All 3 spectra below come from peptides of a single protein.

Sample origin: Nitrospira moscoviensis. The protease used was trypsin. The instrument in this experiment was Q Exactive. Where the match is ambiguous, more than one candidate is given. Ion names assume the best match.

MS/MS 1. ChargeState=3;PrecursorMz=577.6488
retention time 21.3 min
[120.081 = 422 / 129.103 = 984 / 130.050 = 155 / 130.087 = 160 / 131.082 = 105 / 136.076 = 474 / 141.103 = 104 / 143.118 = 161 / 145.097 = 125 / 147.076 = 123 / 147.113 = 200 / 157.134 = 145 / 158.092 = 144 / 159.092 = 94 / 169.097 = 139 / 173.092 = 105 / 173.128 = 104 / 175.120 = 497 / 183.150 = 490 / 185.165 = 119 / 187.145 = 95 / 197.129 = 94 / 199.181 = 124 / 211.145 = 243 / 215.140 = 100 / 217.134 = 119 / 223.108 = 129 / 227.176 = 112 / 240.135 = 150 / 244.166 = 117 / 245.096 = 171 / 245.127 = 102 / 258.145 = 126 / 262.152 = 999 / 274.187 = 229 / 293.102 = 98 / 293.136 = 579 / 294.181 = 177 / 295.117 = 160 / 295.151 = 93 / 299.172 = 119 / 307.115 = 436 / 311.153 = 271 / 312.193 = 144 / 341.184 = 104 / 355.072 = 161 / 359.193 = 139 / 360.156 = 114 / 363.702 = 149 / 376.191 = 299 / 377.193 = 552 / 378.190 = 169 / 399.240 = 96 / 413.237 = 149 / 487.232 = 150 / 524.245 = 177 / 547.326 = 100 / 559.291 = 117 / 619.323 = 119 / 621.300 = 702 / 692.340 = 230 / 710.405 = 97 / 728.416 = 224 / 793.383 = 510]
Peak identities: 120.08 -> F immonium, 136.08 -> Y immonium, 158.09 -> y_1-NH3, 175.12 -> y_1, 245.13 -> y_2-NH3, 262.15 -> y_2, 294.18 -> int. PIT-H2O, 311.15 -> y_5++, 312.19 -> int. PIT, 360.16 -> y_3-NH3, 413.24 -> b_7++, 487.23 -> int. HSYV, 524.25 -> y_4, 621.30 -> y_5, 692.34 -> y_6, 710.41 -> b_6-H2O, 728.42 -> b_6, 793.38 -> y_7
Assignment: KIHSYVPITAPFDSR [99%]

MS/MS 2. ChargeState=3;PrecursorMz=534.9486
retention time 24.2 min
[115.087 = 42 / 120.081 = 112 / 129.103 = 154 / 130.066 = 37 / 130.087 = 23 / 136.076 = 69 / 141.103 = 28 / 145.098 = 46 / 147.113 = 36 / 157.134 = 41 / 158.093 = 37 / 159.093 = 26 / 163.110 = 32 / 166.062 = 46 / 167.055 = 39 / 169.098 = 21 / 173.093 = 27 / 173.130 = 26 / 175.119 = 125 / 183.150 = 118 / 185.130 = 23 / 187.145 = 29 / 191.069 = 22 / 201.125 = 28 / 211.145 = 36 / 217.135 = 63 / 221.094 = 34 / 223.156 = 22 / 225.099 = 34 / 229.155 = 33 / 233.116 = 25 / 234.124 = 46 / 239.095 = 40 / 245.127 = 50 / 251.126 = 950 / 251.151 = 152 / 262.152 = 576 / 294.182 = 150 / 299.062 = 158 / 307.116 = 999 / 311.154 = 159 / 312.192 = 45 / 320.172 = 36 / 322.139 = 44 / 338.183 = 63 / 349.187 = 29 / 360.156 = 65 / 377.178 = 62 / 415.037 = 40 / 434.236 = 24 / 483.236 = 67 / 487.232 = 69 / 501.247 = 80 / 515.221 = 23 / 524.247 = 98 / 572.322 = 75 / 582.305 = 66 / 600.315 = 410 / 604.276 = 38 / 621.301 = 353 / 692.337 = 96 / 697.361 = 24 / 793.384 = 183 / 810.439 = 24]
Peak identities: 120.08 -> F immonium, 136.08 -> Y immonium, 141.10 -> int. AP-CO, 145.10 -> int. TA-CO, 158.09 -> y_1-NH3, 169.10 -> int. AP, 173.09 -> int. TA, 175.12 -> y_1, 183.15 -> int. PI-CO, 211.15 -> int. PI, 223.16 -> a_2, 225.10 -> int. HS, 245.13 -> y_2-NH3, 251.13 -> b_4++, 251.15 -> b_2, 262.15 -> y_2, 294.18 -> int. PIT-H2O, 311.15 -> y_5++, 312.19 -> int. PIT, 320.17 -> b_3-H2O, 338.18 -> b_3, 349.19 -> b_6++, 360.16 -> y_3-NH3, 377.18 -> y_3, 483.24 -> b_4-H2O, 487.23 -> int. HSYV, 501.25 -> b_4, 524.25 -> y_4, 572.32 -> a_5, 582.31 -> b_5-H2O, 600.32 -> b_5, 604.28 -> y_5-NH3, 621.30 -> y_5, 692.34 -> y_6, 697.36 -> b_6, 793.38 -> y_7
Assignment: IHSYVPITAPFDSR [99%]

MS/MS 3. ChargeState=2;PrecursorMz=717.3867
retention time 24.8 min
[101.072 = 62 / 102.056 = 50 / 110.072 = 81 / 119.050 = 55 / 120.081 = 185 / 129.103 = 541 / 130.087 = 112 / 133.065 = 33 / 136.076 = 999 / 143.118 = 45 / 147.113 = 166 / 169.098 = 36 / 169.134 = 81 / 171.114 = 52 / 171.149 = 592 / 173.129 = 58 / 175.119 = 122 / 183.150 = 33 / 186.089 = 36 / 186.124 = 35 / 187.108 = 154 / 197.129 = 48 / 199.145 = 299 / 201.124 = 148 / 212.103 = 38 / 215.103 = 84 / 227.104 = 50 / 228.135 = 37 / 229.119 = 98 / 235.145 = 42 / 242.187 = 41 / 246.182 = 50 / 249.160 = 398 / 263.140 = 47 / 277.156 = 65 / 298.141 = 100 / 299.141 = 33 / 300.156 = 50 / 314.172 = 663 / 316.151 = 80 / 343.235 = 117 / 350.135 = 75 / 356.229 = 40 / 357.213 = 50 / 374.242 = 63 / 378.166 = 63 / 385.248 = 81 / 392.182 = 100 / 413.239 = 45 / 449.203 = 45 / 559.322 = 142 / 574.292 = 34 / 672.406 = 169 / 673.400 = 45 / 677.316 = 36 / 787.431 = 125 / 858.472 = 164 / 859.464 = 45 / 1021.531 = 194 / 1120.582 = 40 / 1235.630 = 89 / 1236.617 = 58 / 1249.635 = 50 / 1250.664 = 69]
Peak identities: 101.07 -> Q immonium, 129.10 -> y_1-H2O, 130.09 -> y_1-NH3, 136.08 -> Y immonium, 143.12 -> int. LG-CO, 147.11 -> y_1, 171.11 -> int. LG, 171.15 -> a_2, 186.09 -> int. GQ, 187.11 -> int. VD-CO, 199.15 -> b_2, 201.12 -> int. DL-CO, 215.10 -> int. VD, 228.14 -> int. QV, 229.12 -> int. DL, 235.15 -> int. VY-CO, 246.18 -> y_2, 263.14 -> int. VY, 300.16 -> int. ADL, 314.17 -> b_3, 350.14 -> int. YAD, 356.23 -> y_3-H2O, 357.21 -> y_3-NH3, 374.24 -> y_3, 378.17 -> int. DVY, 385.25 -> a_4, 413.24 -> b_4, 449.20 -> int. DVYA, 559.32 -> y_5, 672.41 -> y_6, 787.43 -> y_7, 858.47 -> y_8, 1021.53 -> y_9, 1235.63 -> y_11
Assignment: VVDVYADLGQQVK [99%]

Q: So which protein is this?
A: Putative Heavy metal efflux system, membrane fusion protein (NITMOv2_2615, A0A0K2GDK0).

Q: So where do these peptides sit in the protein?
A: VVDVYADLGQQVK (138-150), KIHSYVPITAPFDSR (240-254), IHSYVPITAPFDSR (241-254).

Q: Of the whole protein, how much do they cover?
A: 28 of 442 residues; coverage 6%.